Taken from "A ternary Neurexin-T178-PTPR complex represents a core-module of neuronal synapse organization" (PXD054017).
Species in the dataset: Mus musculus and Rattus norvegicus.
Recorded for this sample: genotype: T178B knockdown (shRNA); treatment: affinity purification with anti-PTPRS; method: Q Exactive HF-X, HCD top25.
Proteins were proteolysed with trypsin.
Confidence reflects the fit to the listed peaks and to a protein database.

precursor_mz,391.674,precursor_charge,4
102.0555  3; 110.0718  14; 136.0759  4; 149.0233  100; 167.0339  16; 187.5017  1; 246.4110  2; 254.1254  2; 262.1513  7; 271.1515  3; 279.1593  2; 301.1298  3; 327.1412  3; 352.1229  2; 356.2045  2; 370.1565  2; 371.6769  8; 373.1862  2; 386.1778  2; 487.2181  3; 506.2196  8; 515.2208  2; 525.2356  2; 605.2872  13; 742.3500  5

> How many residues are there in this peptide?
13 residues in total.

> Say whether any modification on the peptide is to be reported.
None to report.

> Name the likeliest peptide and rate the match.
NRDEGSYHVDESR - near certain

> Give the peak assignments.
immonium E 102.06; immonium H 110.07; immonium Y 136.08; b2-NH3 254.13; y2 262.15; b2 271.15; y6 2+ 371.68; y3-H2O 373.19; b3 386.18; y4 506.22; b4 515.22; y9 2+ 525.24; y5 605.29; y6 742.35